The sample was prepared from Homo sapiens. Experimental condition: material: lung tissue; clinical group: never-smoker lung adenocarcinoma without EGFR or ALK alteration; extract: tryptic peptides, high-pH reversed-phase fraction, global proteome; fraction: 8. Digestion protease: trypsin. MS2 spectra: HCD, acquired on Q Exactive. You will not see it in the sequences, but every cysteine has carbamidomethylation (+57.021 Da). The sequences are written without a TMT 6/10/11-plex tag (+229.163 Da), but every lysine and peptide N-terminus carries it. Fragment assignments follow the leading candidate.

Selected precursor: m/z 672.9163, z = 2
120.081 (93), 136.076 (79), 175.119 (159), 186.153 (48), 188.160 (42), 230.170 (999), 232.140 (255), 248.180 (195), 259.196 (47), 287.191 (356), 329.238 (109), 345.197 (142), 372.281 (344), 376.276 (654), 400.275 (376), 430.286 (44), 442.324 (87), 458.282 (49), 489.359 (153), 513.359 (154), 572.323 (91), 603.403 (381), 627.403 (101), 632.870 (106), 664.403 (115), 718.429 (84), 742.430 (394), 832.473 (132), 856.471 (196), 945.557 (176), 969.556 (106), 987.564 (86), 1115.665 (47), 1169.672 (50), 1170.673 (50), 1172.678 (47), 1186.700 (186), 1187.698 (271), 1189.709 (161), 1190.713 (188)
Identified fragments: tag ion = 230.170; a1 = 259.196; b1 = 287.191; a2 = 372.281; y1 = 376.276; b2 = 400.275; y2 = 489.359; b3 = 513.359; y3 = 603.403; b4 = 627.403; p-NH3++ = 664.403; y4 = 718.429; b5 = 742.430; y5 = 832.473; b6 = 856.471; y6 = 945.557; b7 = 969.556
Candidate sequences:
1) GILNDNIK - 99%
Modified residues: only the fixed ones
Calculated mass: 1343.8178 Da
Precursor error: +0.1 ppm
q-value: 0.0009
Protein's organism: Homo sapiens